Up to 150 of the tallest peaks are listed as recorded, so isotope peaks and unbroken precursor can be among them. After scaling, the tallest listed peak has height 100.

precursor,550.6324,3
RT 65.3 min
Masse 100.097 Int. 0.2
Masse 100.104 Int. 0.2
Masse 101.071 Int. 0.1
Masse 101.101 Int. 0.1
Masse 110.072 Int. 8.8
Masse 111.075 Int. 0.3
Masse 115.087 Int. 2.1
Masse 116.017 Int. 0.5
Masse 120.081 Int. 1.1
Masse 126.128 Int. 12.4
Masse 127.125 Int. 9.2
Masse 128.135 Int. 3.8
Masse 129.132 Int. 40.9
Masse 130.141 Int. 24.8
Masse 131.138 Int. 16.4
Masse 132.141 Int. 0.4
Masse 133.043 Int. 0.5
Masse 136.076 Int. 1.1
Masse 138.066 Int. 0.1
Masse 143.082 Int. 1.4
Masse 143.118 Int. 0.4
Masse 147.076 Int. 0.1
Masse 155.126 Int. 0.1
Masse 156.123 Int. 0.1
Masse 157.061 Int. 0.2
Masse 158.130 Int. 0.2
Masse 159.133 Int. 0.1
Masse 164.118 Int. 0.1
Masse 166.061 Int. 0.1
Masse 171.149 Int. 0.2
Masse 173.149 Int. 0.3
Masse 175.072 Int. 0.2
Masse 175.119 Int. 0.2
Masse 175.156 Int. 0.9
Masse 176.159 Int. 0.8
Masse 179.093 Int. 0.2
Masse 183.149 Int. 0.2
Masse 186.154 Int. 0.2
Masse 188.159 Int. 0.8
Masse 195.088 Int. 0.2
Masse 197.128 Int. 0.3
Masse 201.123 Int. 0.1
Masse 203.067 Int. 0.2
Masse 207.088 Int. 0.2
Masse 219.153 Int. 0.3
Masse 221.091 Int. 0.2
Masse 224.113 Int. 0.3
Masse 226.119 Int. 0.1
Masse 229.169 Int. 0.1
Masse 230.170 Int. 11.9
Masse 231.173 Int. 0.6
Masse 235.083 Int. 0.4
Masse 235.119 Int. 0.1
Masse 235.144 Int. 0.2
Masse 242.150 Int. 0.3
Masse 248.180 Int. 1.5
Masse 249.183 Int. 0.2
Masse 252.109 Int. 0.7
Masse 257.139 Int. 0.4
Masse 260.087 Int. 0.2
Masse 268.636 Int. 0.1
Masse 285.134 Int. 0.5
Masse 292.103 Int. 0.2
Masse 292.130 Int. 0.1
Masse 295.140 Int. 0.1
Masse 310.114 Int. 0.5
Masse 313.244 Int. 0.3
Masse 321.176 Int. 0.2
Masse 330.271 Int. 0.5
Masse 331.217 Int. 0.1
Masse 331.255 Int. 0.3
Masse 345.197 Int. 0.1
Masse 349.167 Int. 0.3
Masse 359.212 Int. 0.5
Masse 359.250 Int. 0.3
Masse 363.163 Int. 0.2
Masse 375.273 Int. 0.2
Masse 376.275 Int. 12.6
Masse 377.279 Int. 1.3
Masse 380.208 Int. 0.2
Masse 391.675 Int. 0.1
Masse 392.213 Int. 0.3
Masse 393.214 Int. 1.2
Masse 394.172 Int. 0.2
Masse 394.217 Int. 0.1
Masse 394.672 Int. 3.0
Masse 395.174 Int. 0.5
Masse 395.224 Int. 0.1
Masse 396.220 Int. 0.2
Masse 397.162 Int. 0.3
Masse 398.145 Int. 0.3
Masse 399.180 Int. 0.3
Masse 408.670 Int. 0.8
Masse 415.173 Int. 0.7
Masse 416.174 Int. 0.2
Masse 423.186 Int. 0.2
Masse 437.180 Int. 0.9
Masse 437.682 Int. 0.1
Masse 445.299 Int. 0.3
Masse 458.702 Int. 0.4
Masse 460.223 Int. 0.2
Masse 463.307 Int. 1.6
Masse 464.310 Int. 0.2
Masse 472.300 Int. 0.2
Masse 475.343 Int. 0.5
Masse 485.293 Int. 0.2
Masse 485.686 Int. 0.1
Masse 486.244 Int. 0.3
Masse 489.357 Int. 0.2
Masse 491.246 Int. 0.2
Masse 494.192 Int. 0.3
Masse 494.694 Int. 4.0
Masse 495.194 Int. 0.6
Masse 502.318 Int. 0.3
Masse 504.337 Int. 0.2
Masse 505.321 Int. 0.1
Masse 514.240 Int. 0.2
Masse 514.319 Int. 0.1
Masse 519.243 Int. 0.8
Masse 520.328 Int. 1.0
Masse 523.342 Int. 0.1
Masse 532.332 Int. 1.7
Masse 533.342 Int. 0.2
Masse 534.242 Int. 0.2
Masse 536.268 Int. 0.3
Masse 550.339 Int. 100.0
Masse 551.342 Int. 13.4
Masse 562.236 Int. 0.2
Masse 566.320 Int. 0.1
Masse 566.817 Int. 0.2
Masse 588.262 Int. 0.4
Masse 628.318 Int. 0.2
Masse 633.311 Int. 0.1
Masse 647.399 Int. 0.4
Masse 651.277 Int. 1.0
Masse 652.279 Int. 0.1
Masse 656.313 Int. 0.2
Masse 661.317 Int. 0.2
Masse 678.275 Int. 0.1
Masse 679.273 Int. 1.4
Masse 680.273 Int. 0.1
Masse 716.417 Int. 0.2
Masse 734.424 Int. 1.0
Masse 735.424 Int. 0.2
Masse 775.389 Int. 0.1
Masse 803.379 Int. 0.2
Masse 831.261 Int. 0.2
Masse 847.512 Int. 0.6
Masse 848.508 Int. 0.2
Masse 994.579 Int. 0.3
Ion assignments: 376.275 y1, 475.343 y2, 647.399 y4, 734.424 y5, 847.512 y6, 994.579 y7, 566.320 y8^2, 143.082 b2, 242.150 b3, 656.313 b6, 803.379 b7, 359.250 y1-NH3, 716.417 y5-H2O, 115.087 a2, 628.318 a6, 775.389 a7, 260.087 internal SDG, 399.180 internal NHF, 415.173 internal YNH, 514.240 internal VYNH, 110.072 immonium H, 120.081 immonium F, 136.076 immonium Y, 230.170 intact tag, 126.128 reporter ion, 127.125 reporter ion, 128.135 reporter ion, 129.132 reporter ion, 130.141 reporter ion, 131.138 reporter ion, 111.075 immonium H isotope, 132.141 reporter ion isotope, 231.173 intact tag isotope, 377.279 y1 isotope, 416.174 internal YNH isotope, 566.817 y8^2 isotope, 735.424 y5 isotope, 848.508 y6 isotope
Potential peptides:
1. AAVYNHFISDGVK(tmt) [confident]
Monoisotopic mass: 1648.8776 Da
Protein: Complement C3 (C3, Q2UVX4)
Location: 913-925
Stretches of unproven order: Y4-N5, D10-G11

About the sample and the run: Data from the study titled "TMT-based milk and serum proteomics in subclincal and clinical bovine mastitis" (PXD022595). Species of origin: Bos taurus. BCA protein assay; 35 µg protein reduced (DTT), alkylated (IAA), acetone-precipitated, trypsin-digested; TMT sixplex labelling with pooled internal standard; DDA LC-MS/MS on Q Exactive. Recorded for this sample: material: serum. Protease for the digest: trypsin. Which instrument? Q Exactive.